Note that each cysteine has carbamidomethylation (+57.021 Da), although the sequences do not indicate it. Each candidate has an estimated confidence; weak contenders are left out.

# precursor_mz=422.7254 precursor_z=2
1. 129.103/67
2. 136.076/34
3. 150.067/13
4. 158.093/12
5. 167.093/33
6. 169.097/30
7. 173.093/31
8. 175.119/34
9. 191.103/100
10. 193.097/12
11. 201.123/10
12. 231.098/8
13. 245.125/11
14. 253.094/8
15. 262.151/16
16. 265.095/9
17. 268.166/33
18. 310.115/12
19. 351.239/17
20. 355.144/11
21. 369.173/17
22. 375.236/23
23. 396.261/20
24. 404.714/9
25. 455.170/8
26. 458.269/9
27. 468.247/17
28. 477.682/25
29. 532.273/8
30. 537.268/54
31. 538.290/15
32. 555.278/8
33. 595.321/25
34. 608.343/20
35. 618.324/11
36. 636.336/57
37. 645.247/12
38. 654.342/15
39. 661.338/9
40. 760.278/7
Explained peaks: y2 +TA = 191.103, y5 +PAV = 458.269, b5 = 555.278, b6 +V = 654.342, y2-18 = 173.093, b3-18 = 369.173, b5-18 = 537.268, b6-18 = 636.336, a2 = 231.098, PAV internal = 268.166, KPAV internal = 396.261
Assignment: EEKPAVTA
Confidence: moderate
Close rivals: -
Precursor neutral mass: 843.436 Da

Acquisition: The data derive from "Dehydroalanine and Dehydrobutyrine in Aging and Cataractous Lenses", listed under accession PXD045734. organism=Homo sapiens. Sample details: material: lens fiber cells; extract: urea-insoluble fraction; lens region: cortex. Proteolysis was carried out with trypsin. MS2 spectra: HCD, acquired on Q Exactive.